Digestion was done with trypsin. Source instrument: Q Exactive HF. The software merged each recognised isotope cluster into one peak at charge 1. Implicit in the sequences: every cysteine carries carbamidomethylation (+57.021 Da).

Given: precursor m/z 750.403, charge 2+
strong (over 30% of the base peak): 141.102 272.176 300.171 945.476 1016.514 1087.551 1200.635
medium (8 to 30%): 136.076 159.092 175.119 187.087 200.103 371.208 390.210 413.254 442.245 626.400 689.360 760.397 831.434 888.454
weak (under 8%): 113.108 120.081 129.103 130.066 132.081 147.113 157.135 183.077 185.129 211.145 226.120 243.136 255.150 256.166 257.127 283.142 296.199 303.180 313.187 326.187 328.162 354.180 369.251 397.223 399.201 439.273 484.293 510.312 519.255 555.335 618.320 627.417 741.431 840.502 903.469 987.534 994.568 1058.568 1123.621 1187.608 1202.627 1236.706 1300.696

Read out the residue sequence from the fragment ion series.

Charge 2+ and m/z 750.403 put the neutral mass of the precursor at 1498.791 Da.

y ladder as read from the C-terminus, with water plus a proton (19.018) as the base:
y1 175.119: +156.101 = R
y ion 390.210: +215.091 = a gap that fits N + T, or Q + S (order open)
y ion 519.255: +129.045 = E
y ion 618.320: +99.065 = V
y ion 689.360: +71.040 = A
y ion 760.397: +71.037 = A
y ion 831.434: +71.037 = A
y ion 888.454: +57.020 = G
y ion 945.476: +57.022 = G
y ion 1016.514: +71.038 = A
y ion 1087.551: +71.037 = A
y ion 1200.635: +113.084 = L/I
From the final y ion to the full peptide (MH+): 299.16 = a gap that fits L/I + W (order open)

For the b series, read from the N-terminus and start from a proton (1.007):
b2 300.171: +299.164 = a gap that fits L/I + W (order open)
b3 413.254: +113.083 = L/I
b4 484.293: +71.039 = A
b5 555.335: +71.042 = A

Together the steps give <299.164>LAAGGAAAVE<215.091>R, with each open stretch written as its mass. L is written for L/I.

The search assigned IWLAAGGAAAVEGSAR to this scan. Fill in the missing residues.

299.164 = IW (calculated 299.163)
215.091 = GSA (calculated 215.091)
Whole peptide: calculated 1498.789 Da, measured 1498.791.

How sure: 99%
What each peak is: [(175.119, "y1 +R"), (390.210, "y4 +GSA"), (519.255, "y5 +E"), (618.320, "y6 +V"), (689.360, "y7 +A"), (760.397, "y8 +A"), (831.434, "y9 +A"), (888.454, "y10 +G"), (945.476, "y11 +G"), (1016.514, "y12 +A"), (1087.551, "y13 +A"), (1200.635, "y14 +L"), (300.171, "b2 +IW"), (413.254, "b3 +L"), (484.293, "b4 +A"), (555.335, "b5 +A"), (272.176, "a2"), (157.135, "int(LA-CO)"), (185.129, "int(LA)"), (200.103, "int(AAG)"), (256.166, "int(LAA)"), (257.127, "int(AAGG)"), (313.187, "int(LAAG)"), (371.208, "int(WLA)"), (442.245, "int(WLAA)"), (159.092, "immonium W")]